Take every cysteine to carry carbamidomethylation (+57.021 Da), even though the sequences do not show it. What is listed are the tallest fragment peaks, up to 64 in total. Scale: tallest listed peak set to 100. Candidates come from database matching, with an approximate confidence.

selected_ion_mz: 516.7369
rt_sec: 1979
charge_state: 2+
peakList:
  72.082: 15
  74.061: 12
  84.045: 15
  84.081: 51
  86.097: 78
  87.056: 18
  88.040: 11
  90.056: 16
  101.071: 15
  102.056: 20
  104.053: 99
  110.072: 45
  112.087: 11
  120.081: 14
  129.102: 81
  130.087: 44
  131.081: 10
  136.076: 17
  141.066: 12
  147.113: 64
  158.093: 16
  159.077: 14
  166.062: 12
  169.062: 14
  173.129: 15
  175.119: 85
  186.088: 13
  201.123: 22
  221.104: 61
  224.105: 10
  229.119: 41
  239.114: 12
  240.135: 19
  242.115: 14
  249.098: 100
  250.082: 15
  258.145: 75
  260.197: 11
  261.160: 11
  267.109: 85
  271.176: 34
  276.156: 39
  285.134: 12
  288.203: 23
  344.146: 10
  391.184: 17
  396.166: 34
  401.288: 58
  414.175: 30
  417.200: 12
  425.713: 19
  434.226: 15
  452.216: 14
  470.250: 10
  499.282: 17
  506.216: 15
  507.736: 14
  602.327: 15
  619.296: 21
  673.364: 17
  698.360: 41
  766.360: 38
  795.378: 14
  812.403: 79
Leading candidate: EHFLDDEK - almost certain, 99%
Modified residues: none
Share of listed intensity explained: 54%
Bonds covered: 7 of 7
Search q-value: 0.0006
Protein's organism: Caenorhabditis elegans
Measured neutral mass: 1031.459 Da
Assigned peaks:
Imm-E-H2O: 84.045
Imm-K-NH3: 84.081
Imm-L/I: 86.097
Imm-D: 88.040
a1+: 102.056
Imm-H: 110.072
Imm-F: 120.081
y1-H2O+: 129.102
y1-NH3+: 130.087
y1+: 147.113
LD-CO internal: 201.123
LD internal: 229.119
a2+: 239.114
b2-H2O+: 249.098
y2-H2O+: 258.145
FL internal: 261.160
b2+: 267.109
y2+: 276.156
HF internal: 285.134
LDD internal: 344.146
y3+: 391.184
b3-H2O+: 396.166
b3+: 414.175
y7++: 452.216
y4+: 506.216
prec-H2O++: 507.736
y5+: 619.296
y6+: 766.360

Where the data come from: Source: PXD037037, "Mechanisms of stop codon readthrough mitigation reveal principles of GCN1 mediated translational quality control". Organisms in this study: Caenorhabditis elegans and Homo sapiens. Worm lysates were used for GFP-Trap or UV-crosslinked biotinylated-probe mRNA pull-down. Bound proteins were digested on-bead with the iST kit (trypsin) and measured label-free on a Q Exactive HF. Cleaved with trypsin. Recorded with HCD fragmentation (instrument: Q Exactive HF).